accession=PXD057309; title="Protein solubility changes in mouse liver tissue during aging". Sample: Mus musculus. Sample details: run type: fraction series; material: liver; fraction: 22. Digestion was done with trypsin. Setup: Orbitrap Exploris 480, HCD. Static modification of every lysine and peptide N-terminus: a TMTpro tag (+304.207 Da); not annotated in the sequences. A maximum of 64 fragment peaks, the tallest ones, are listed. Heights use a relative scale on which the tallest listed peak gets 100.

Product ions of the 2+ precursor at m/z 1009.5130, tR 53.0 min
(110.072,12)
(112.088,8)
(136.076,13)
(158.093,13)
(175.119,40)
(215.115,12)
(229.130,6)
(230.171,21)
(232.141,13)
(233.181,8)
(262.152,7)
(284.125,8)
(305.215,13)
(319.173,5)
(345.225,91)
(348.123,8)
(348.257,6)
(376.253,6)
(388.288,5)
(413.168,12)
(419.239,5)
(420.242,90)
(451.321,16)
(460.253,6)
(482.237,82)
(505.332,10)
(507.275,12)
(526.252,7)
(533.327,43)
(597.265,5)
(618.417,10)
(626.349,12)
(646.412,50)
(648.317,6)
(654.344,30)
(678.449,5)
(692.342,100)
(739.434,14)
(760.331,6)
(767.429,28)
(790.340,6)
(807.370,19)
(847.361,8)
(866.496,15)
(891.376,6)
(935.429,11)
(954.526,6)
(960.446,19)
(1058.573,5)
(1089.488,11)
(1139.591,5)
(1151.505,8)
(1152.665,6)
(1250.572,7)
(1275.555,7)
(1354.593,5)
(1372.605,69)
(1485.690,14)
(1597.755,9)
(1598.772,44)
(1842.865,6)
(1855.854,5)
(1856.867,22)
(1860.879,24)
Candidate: DILPGEELSYDYSGR - 0.99
Modifications: only the fixed ones; Formula: C83[13C]7H137N19[15N]2O31; Precursor error: +7.4 ppm; Share of listed intensity explained: 53%; Bond coverage: 13 of 14; Protein's organism: Mus musculus; Neutral mass: 2017.011 Da
Fragment ions: {"imm(R-NH3)": 112.09, "imm(Y)": 136.08, "y1-NH3+": 158.09, "y1+": 175.12, "y2-NH3+": 215.12, "y2+": 232.14, "int(PGE)": 284.13, "cleaved tag": 305.22, "y3+": 319.17, "int(PGEE)": 413.17, "b1+": 420.24, "y4+": 482.24, "a2+": 505.33, "int(PGEEL)": 526.25, "b2+": 533.33, "y5+": 597.27, "a3+": 618.42, "b3+": 646.41, "y6+": 760.33, "y7+": 847.36, "y8+": 960.45, "b7+": 1058.57, "y9+": 1089.49, "y11+": 1275.56, "y12-H2O+": 1354.59, "y12+": 1372.61, "y13+": 1485.69, "y14+": 1598.77}